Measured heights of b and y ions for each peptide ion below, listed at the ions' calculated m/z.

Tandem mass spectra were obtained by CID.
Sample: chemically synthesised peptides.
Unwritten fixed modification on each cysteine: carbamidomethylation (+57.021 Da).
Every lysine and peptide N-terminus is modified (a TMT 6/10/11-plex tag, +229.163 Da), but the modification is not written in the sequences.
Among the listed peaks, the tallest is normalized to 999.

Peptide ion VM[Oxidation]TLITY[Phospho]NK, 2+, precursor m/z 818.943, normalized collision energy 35
picco 329.239: 380 = b1
picco 376.276: 240 = y1
picco 474.244: 20 = y5^2+
picco 476.274: 140 = b2
picco 490.319: 180 = y2
picco 577.322: 190 = b3
picco 654.827: 10 = y8^2+
picco 690.406: 569 = b4
picco 733.348: 300 = y3
picco 803.490: 380 = b5
picco 834.396: 749 = y4
picco 904.538: 120 = b6
picco 947.480: 999 = y5
picco 1060.564: 320 = y6
picco 1147.567: 60 = b7
picco 1161.612: 300 = y7
picco 1261.610: 110 = b8
picco 1308.647: 200 = y8

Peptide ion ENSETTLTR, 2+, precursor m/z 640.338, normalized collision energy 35
picco 276.167: 67 = y2
picco 359.213: 250 = b1
picco 389.251: 67 = y3
picco 404.214: 83 = y7^2+
picco 473.256: 183 = b2
picco 490.298: 83 = y4
picco 560.288: 250 = b3
picco 591.346: 999 = y5
picco 689.330: 999 = b4
picco 720.389: 100 = y6
picco 790.378: 233 = b5
picco 807.421: 133 = y7
picco 891.426: 533 = b6
picco 921.464: 433 = y8
picco 1004.510: 483 = b7
picco 1105.557: 450 = b8

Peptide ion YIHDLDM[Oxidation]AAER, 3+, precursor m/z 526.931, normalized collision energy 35
picco 175.119: 46 = y1
picco 304.162: 12 = y2
picco 322.192: 197 = b3^2+
picco 354.653: 23 = y6^2+
picco 375.199: 46 = y3
picco 379.705: 999 = b4^2+
picco 393.234: 35 = b1
picco 411.195: 35 = y7^2+
picco 436.247: 360 = b5^2+
picco 446.236: 139 = y4
picco 468.708: 23 = y8^2+
picco 493.761: 627 = b6^2+
picco 506.318: 453 = b2
picco 537.238: 12 = y9^2+
picco 567.279: 105 = b7^2+
picco 593.271: 209 = y5
picco 593.780: 70 = y10^2+
picco 602.797: 46 = b8^2+
picco 638.316: 46 = b9^2+
picco 643.377: 93 = b3
picco 702.837: 105 = b10^2+
picco 708.298: 430 = y6
picco 758.403: 70 = b4
picco 821.382: 105 = y7
picco 871.488: 23 = b5
picco 936.409: 70 = y8

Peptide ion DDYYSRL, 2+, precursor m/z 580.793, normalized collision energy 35
picco 288.203: 10 = y2
picco 345.197: 200 = b1
picco 375.235: 20 = y3
picco 460.224: 999 = b2
picco 515.246: 789 = b6^2+
picco 538.298: 50 = y4
picco 623.287: 170 = b3
picco 701.362: 919 = y5
picco 786.351: 300 = b4
picco 816.389: 220 = y6
picco 873.383: 150 = b5

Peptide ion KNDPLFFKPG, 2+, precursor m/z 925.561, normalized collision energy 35
picco 530.350: 50 = y3
picco 587.428: 70 = b1
picco 632.350: 10 = y9^2+
picco 660.889: 20 = b7^2+
picco 677.418: 60 = y4
picco 701.471: 40 = b2
picco 816.498: 999 = b3
picco 824.487: 50 = y5
picco 839.518: 779 = b8^2+
picco 888.045: 30 = b9^2+
picco 1026.635: 40 = b5
picco 1034.624: 589 = y7
picco 1149.651: 20 = y8
picco 1173.703: 60 = b6
picco 1263.693: 30 = y9
picco 1320.772: 60 = b7

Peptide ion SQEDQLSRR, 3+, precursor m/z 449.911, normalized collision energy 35
picco 175.119: 130 = y1
picco 209.630: 10 = y3^2+
picco 266.172: 30 = y4^2+
picco 317.202: 50 = b1
picco 330.201: 999 = y5^2+
picco 331.220: 250 = y2
picco 387.714: 370 = y6^2+
picco 418.252: 110 = y3
picco 445.261: 30 = b2
picco 516.265: 20 = y8^2+
picco 531.336: 40 = y4
picco 574.303: 250 = b3
picco 587.307: 210 = b8^2+
picco 659.395: 20 = y5
picco 689.330: 669 = b4
picco 817.389: 70 = b5

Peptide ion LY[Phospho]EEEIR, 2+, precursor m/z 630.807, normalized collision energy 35
picco 288.203: 679 = y2
picco 343.254: 50 = b1
picco 417.246: 130 = y3
picco 546.288: 150 = y4
picco 586.284: 70 = b2
picco 675.331: 20 = y5
picco 715.327: 200 = b3
picco 844.369: 290 = b4
picco 918.360: 70 = y6
picco 973.412: 999 = b5
picco 1086.496: 240 = b6

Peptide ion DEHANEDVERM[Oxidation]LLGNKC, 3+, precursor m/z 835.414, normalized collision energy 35
picco 345.197: 250 = b1
picco 707.371: 500 = y4
picco 712.834: 250 = b10^2+
picco 732.897: 749 = y10^2+
picco 790.410: 500 = y11^2+
picco 820.455: 250 = y5
picco 984.968: 250 = b15^2+
picco 1040.448: 999 = b7
picco 1080.574: 500 = y7

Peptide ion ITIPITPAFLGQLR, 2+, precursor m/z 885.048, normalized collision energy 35
picco 343.254: 110 = b1
picco 416.262: 20 = y3
picco 444.302: 270 = b2
picco 557.386: 320 = b3
picco 558.332: 50 = y10^2+
picco 767.523: 40 = b5
picco 868.570: 60 = b6
picco 901.525: 90 = y8
picco 1002.573: 50 = y9
picco 1036.660: 10 = b8
picco 1115.657: 20 = y10
picco 1183.729: 10 = b9
picco 1212.710: 999 = y11
picco 1296.813: 10 = b10
picco 1325.794: 80 = y12
picco 1426.842: 200 = y13
picco 1594.977: 10 = b13